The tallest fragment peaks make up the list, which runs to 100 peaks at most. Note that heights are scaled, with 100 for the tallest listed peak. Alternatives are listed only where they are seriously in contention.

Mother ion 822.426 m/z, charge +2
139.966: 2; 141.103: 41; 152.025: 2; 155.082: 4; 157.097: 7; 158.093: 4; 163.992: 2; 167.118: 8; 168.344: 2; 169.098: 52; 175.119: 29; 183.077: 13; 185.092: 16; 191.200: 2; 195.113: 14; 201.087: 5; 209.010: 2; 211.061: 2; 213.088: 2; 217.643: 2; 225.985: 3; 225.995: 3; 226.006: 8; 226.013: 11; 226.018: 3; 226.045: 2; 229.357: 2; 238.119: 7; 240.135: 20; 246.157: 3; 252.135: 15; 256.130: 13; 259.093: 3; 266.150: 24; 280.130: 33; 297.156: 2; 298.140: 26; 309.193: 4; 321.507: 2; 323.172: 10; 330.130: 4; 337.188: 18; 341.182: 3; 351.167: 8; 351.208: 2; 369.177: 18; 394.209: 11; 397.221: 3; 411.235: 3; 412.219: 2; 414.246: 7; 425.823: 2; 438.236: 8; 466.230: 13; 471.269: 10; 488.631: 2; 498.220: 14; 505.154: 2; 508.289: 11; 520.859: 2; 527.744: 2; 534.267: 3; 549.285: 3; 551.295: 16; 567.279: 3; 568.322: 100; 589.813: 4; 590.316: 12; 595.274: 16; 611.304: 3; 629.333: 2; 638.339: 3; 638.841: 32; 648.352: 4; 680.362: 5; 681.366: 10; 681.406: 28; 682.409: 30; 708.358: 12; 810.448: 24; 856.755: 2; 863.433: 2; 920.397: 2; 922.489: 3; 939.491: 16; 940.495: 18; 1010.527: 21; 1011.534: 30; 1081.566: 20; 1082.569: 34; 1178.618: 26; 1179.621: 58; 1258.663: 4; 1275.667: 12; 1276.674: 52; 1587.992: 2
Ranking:
1. [Acetyl]-ASPAPPAAEELPGPAAR (prob. 99%)
Modified residues: acetylation on the N-terminus | Calculated mass: 1642.8315 Da | Explained intensity: 54% | Order not fixed by the main ion series: A1-S2, P14-A15
Ion assignments: 568.322 y6, 280.130 b3-H2O, 175.119 y1, 681.406 y7, 298.140 b3, 1178.618 y12, 266.150 int PAP, 810.448 y8, 1010.527 y10, 1081.566 y11, 240.135 int PAA, 940.495 y9 iso1, 369.177 b4, 337.188 int APPA, 939.491 y9, 595.274 int PPAAEE, 551.295 y6-NH3, 252.135 int PGP, 498.220 int PAAEE, 466.230 b5, 256.130 int SPA, 183.077 b2-H2O, 1275.667 y13, 394.209 int PGPAA, 323.172 int PGPA, 471.269 y5, 351.167 b4-H2O, 438.236 a5, 238.119 int SPA-H2O, 414.246 y4, 201.087 b2, 330.130 int AEE, 589.813 y12^2, 158.093 y1-NH3, 638.339 y13^2, 246.157 y2, 397.221 y4-NH3, 611.304 int PAAEEL, 341.182 a4, 297.156 int GPAA, 629.333 y13-H2O^2

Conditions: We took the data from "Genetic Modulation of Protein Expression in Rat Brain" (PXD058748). Source species: Rattus norvegicus. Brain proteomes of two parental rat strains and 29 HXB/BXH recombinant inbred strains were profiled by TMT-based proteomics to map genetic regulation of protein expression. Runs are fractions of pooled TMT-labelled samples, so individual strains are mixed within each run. Conditions of this sample: material: whole brain. Digested with trypsin. Precursors were fragmented using HCD; instrument: Orbitrap Fusion.